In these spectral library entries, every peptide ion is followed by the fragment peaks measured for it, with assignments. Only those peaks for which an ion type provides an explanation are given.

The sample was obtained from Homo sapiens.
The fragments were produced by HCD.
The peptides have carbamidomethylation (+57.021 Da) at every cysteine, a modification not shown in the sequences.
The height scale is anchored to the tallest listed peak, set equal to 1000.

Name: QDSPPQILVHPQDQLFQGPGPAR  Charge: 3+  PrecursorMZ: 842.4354
BEGIN PEAKS
110.071  389 immonium H
120.081  111 immonium F
157.097  225 int(SP-CO)
175.119  154 y1
185.092  98 int(SP)
195.113  150 int(PP)
226.118  386 int(PQ)
235.118  190 int(HP)
237.134  156 int(VH)
323.171  706 int(PPQ)
339.202  138 int(PQI)
343.209  78 y3
350.218  405 int(LVH)
410.204  83 int(SPPQ)
411.151  380 b4-NH3
436.253  119 int(PPQI)
452.285  160 int(PQIL)
463.302  94 int(ILVH)
469.203  85 int(PQDQ)
497.282  316 y5
525.230  244 b5
549.336  78 int(PPQIL)
551.351  146 int(PQILV)
554.303  734 y6
636.261  258 b6-NH3
682.362  361 y7
688.417  227 int(PQILVH)
697.347  95 y13-NH3++
705.858  776 y13++
732.395  1000 y20+++
749.344  313 b7-NH3
765.382  414 y14-H2O++
765.883  432 y14-H2O++ M+1
774.388  570 y14++
823.919  121 y15++
829.430  527 y8
862.431  133 b8-NH3
880.464  810 y16++
937.006  483 y17++
942.510  199 y9
992.520  189 y18-NH3++
1001.040  107 y18++
1049.563  905 y19++
1070.572  208 y10
1185.599  200 y11
1313.658  91 y12
1410.711  987 y13
1547.772  203 y14
END PEAKS
Chance of being right: 99%

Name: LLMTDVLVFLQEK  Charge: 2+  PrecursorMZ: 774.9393
BEGIN PEAKS
120.081  58 immonium F
129.102  70 y1-H2O
130.087  36 y1-NH3
147.113  78 y1
185.165  43 int(VL-CO)
199.180  1000 a2
205.100  67 int(MT-CO)
213.160  79 int(VL)
215.085  45 int(MT-H2O)
217.137  79 int(LM-CO)
227.175  735 b2
233.095  100 int(MT)
233.165  36 int(FL-CO)
242.150  44 int(LQ)
245.132  63 int(LM)
247.144  66 int(VF)
258.108  57 int(QE)
258.145  59 y2-H2O
261.160  37 int(FL)
276.155  106 y2
312.228  50 int(VLV)
316.150  166 int(TDV)
328.186  121 int(DVL)
330.113  82 int(MTD-H2O)
348.122  209 int(MTD)
360.229  102 int(LVF)
371.193  36 int(LQE)
386.204  150 y3-H2O
387.188  224 y3-NH3
389.219  62 int(FLQ)
404.214  173 y3
427.257  69 int(DVLV)
429.234  159 int(TDVL)
447.190  114 int(MTDV)
461.207  51 int(LMTD)
488.289  33 int(VFLQ)
517.298  309 y4
518.264  46 int(FLQE)
655.354  37 b6-H2O
664.367  481 y5
673.365  42 b6
763.434  254 y6
876.519  292 y7
975.587  103 y8
1090.615  145 y9
1191.662  193 y10
1322.706  120 y11
END PEAKS
Chance of being right: 99%